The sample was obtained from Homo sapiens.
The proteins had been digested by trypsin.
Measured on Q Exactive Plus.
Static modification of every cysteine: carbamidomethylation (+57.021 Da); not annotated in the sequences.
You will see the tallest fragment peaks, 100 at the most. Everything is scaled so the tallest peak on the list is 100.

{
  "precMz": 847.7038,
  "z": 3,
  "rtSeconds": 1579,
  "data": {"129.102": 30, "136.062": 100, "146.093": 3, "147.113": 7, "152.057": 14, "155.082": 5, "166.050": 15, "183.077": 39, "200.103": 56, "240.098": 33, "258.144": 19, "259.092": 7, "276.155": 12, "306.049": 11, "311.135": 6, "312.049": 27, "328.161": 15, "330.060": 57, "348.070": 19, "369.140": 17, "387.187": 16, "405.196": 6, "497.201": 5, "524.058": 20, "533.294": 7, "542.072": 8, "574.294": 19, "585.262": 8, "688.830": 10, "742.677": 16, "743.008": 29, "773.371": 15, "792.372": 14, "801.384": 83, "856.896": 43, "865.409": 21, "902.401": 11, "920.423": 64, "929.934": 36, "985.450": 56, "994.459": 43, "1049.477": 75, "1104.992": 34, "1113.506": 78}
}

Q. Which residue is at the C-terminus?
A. Lysine, written K.

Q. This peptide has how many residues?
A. The peptide is 21 residues long.

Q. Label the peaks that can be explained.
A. 147.113 = y1+ +K, 276.155 = y2+ +E, 405.196 = y3+ +E, 533.294 = y4+ +K, 920.423 = y7+ +EEE, 574.294 = y9++ +VK, 688.830 = y11++ +ND, 200.103 = b2+ +AQ, 328.161 = b3+ +Q, 585.262 = b5+ +QE, 129.102 = y1-H2O+, 258.144 = y2-H2O+, 387.187 = y3-H2O+, 773.371 = y6-H2O+, 902.401 = y7-H2O+, 801.384 = y14-H3PO4++, 865.409 = y15-H3PO4++, 929.934 = y16-H3PO4++, 994.459 = y17-H3PO4++, 183.077 = b2-NH3+, 311.135 = b3-NH3+, 259.092 = internal-EE

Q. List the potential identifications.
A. AQQQEEQGS[Phospho]VNDVKEEEKEEK, 0.99

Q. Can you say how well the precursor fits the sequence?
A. Theory gives m/z 847.7045; the error is then -0.8 ppm.

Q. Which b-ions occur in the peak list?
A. b2, b3 and b5.

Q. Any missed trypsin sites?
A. 2 left uncut: after K14 and K18.